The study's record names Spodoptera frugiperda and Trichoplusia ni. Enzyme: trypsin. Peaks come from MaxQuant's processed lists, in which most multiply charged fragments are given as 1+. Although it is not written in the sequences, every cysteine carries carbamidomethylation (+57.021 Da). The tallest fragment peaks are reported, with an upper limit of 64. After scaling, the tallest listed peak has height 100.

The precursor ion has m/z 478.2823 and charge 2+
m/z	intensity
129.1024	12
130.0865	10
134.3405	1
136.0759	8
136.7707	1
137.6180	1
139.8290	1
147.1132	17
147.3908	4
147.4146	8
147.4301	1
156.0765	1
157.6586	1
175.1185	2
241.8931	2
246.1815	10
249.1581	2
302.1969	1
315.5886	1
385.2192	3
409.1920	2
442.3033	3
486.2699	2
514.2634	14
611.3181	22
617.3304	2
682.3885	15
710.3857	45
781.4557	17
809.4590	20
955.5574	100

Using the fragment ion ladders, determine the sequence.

The neutral mass is 954.550 Da for the 2+ precursor at m/z 478.2823.

The y ions, taken from the C-terminus, build up from water plus a proton (19.018):
y1 147.1132: +128.0954 = K
y2 246.1815: +99.0683 = V
y4 442.3033: +196.1218 = a gap, perhaps P + V
Last y -> MH+ (whole peptide): 513.25 = an unread stretch

We read the b series from the N-terminus, starting from a proton (1.007):
b 385.2192: +384.2119 = an unread stretch
b 514.2634: +129.0442 = E
b 611.3181: +97.0547 = P
b 710.3857: +99.0676 = V
b 809.4590: +99.0733 = V
Going from the last b ion to the whole peptide (MH+ minus water): 128.09 = K

Reading, N- to C-terminus: <gap 384.2119>EPVVK (unresolved stretches are given as masses).

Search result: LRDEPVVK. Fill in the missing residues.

LRD accounts for the 384.2119 gap (calc. 384.212).
Its calculated mass is 954.550 Da, and the precursor gives 954.550.

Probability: 0.98
Ion assignments: 955.5574 is parent; 710.3857 is b6; 611.3181 is b5; 809.4590 is b7; 781.4557 is a7; 147.1132 is y1; 682.3885 is a6; 514.2634 is b4; 129.1024 is y1-H2O; 130.0865 is y1-NH3; 246.1815 is y2; 442.3033 is y4; 385.2192 is b3; 486.2699 is a4